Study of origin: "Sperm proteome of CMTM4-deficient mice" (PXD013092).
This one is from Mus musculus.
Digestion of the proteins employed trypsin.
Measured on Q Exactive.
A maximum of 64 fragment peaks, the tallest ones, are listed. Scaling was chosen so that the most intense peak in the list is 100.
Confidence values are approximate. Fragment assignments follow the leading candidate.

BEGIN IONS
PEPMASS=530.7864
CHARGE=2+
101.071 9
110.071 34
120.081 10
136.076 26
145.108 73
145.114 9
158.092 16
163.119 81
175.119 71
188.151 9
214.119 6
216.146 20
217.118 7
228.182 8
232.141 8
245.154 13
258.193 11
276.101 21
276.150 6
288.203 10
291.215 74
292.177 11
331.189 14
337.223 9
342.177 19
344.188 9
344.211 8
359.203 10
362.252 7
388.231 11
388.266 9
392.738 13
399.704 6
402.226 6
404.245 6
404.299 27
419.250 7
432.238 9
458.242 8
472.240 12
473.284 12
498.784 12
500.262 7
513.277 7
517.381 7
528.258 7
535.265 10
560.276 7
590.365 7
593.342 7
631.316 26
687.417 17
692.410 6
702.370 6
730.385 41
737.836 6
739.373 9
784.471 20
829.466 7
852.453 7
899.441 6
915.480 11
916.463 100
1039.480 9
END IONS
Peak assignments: 145.108 [cleaved tag] | 158.092 [y(1)-17] | 175.119 [y(1)] | 331.189 [b(1)] | 342.177 [y(3)-17] | 359.203 [y(3)] | 560.276 [y(5)] | 631.316 [y(6)] | 702.370 [b(5)] | 730.385 [y(7)]
Peptide call: (+144.10)-WVASNPSR, very high, 98%
Modified residues: an iTRAQ 4-plex tag on the N-terminus; Precursor error: -0.1 ppm; Intensity explained: 26%; Protein's organism: Mus musculus; Neutral mass: 1059.558 Da; Residues whose order the peaks leave open: S4-N5, P6-S7